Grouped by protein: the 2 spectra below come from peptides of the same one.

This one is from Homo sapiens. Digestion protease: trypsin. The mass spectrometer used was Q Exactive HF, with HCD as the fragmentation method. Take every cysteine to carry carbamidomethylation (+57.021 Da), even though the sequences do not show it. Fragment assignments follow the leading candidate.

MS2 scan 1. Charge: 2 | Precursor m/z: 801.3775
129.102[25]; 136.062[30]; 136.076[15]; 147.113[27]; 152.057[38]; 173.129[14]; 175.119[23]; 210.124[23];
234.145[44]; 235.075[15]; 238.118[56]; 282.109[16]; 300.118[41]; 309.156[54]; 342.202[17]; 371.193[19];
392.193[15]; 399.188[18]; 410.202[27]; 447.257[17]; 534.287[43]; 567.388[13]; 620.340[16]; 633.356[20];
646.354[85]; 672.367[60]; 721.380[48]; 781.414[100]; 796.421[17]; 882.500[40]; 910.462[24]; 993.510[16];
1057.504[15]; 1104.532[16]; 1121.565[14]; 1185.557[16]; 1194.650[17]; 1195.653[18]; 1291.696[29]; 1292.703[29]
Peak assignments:
129.102,y1-H2O
136.076,imm Y
147.113,y1
234.145,y2
300.118,b3-H2O
399.188,b4-H2O
447.257,y4
534.287,y5
633.356,y6
796.421,y7
910.462,y8
1057.504,y9
1121.565,y10-CH4SO
1185.557,y10
Ranked matches:
  ESTVQM[Oxidation]NYVSNVSK: near certain

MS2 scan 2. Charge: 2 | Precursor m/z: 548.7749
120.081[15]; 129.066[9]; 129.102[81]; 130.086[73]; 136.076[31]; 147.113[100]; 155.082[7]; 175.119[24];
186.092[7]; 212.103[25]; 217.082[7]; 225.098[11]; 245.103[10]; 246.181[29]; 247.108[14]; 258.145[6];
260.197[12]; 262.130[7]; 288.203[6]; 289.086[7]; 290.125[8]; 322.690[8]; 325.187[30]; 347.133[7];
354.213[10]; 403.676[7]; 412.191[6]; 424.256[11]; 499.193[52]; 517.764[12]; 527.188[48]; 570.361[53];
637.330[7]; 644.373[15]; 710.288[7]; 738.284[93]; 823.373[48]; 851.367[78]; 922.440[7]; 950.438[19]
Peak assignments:
129.102,y1-H2O
130.086,y1-NH3
136.076,imm Y
147.113,y1
212.103,int PN
246.181,y2
247.108,a2
325.187,int PNI
354.213,y6++
424.256,int PNIV
499.193,a4
527.188,b4
570.361,y5
710.288,a6
738.284,b6
823.373,a7
851.367,b7
922.440,a8
950.438,b8
Ranked matches:
  [Gln->pyro-Glu]-QYDHPNIVK: near certain

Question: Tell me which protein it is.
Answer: Tyrosine-protein kinase Fer (FER, P16591).

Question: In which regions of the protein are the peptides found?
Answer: ESTVQMNYVSNVSK (56-69), QYDHPNIVK (614-622).

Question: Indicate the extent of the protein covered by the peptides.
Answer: A total of 23 of 822 residues (3%).